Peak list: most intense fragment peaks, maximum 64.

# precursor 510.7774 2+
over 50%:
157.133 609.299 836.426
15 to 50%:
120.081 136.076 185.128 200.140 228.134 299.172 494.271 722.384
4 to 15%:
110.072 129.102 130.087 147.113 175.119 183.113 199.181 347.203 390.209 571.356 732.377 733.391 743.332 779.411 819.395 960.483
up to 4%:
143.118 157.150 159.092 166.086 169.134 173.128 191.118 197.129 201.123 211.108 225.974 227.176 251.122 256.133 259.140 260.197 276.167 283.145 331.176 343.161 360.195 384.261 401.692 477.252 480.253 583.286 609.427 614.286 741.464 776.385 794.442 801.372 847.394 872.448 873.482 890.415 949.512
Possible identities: {"ALNIDFATR": "99%"}
PTMs: none
Elemental formula: C45H73N13O14
Precursor error: +0.2 ppm
Matched intensity: 73%
Bond coverage: 8 of 8
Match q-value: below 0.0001
Protein: Cellular retinoic acid-binding protein 1 (RBP2, A0A2U9BJV3)
Position in protein: 23-31
Species: Scophthalmus maximus
Observed mass: 1019.540 Da
Order taken from the database: none
What each peak is: immonium F 120.08, a_2 157.13, y_1 175.12, b_2 185.13, int. LN-CO 200.14, int. LN 228.13, y_2-NH3 259.14, y_2 276.17, b_3 299.17, int. NID 343.16, y_3 347.20, y_4 494.27, y_5 609.30, y_6 722.38, y_7-NH3 819.40, y_7 836.43, y_8 949.51

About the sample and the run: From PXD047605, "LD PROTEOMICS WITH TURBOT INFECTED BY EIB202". Origin (species): Scophthalmus maximus. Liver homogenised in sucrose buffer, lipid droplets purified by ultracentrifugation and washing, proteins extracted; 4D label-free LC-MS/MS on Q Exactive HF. Sample conditions: material: liver lipid droplets; time: 48 hours post-injection; treatment: PBS injection (control). Protease used: trypsin. Acquisition: HCD on Q Exactive HF.